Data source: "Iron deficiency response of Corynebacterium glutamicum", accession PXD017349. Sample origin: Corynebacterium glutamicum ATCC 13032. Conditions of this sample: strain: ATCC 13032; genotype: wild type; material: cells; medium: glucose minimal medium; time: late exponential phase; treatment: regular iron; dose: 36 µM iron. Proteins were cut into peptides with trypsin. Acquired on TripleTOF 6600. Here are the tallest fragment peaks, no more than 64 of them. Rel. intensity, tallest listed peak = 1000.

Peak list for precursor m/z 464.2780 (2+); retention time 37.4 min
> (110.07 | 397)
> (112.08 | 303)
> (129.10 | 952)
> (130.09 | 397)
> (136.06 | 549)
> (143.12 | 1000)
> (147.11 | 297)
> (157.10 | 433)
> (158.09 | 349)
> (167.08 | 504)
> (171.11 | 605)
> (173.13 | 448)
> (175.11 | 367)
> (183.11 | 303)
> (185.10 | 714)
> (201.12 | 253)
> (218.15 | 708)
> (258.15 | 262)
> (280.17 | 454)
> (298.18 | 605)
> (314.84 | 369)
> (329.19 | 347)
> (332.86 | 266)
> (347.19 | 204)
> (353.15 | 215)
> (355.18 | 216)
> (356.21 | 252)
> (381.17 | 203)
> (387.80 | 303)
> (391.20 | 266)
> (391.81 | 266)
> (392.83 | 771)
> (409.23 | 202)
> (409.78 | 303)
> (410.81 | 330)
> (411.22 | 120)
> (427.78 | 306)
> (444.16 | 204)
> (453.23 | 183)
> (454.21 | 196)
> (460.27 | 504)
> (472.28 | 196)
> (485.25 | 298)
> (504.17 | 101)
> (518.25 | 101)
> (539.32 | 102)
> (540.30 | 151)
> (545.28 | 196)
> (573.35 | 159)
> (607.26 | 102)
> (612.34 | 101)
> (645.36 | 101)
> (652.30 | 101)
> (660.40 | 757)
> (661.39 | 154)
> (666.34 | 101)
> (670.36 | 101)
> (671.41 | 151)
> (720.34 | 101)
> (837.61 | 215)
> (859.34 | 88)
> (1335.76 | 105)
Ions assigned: 218.15 [y2 +AK] | 347.19 [y3 +E] | 460.27 [y4 +L] | 660.40 [y6 +SI] | 171.11 [b2 +VA] | 129.10 [y1-18] | 130.09 [y1-17] | 329.19 [y3-18] | 143.12 [a2] | 280.17 [internal PSI-18] | 298.18 [internal PSI] | 540.30 [internal PSILE]
Likeliest peptide: VAPSILEAK [high]
PTMs: none; Monoisotopic mass: 926.5437 Da; Intensity explained: 34%; Bond coverage: 5 of 8; Taxon: Corynebacterium glutamicum; Residues whose order the peaks leave open: V1-A2, S4-I5, A8-K9